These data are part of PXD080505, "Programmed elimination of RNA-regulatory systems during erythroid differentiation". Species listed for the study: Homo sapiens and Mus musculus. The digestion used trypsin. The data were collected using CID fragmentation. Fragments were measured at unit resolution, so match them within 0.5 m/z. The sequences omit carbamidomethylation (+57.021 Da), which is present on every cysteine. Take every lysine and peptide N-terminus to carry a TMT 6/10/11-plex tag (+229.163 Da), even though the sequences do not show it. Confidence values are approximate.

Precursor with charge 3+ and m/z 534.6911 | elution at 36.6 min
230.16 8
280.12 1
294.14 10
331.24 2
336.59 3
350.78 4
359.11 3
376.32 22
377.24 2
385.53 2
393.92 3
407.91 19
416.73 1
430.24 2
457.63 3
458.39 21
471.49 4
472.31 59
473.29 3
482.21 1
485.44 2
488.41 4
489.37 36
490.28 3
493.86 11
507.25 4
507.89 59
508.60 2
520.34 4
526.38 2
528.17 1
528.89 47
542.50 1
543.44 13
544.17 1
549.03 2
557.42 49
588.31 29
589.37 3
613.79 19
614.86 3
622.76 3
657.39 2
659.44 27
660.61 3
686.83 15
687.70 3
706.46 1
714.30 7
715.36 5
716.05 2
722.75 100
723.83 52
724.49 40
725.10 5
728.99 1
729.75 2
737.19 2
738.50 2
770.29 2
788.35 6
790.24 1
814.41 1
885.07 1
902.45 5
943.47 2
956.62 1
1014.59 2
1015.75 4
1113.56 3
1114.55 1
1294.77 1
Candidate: KLNEAVIK
Est. probability: 99%
Modifications: only the fixed ones
Bond coverage: 7 of 7
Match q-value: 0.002
From protein: E3 ubiquitin-protein ligase RNF213 (Rnf213, E9Q555)
Protein positions: 1167-1174
Taxon: Mus musculus
Order not shown by the fragments: none
Assigned peaks: 507.89: b5++; 472.31: b4++; 557.42: b6++; 528.89: p-H2O+++; 489.37: y2; 588.31: y3; 659.44: y4; 376.32: y1; 407.91: b3++; 613.79: b7++; 294.14: b1++; 788.35: y5; 902.45: y6; 350.78: b2++; 1015.75: y7; 490.28: y2 M+1; 359.11: y1-NH3; 660.61: y4 M+1; 1113.56: b6; 589.37: y3 M+1; 943.47: b4; 377.24: y1 M+1; 1014.59: b5; 1114.55: b6 M+1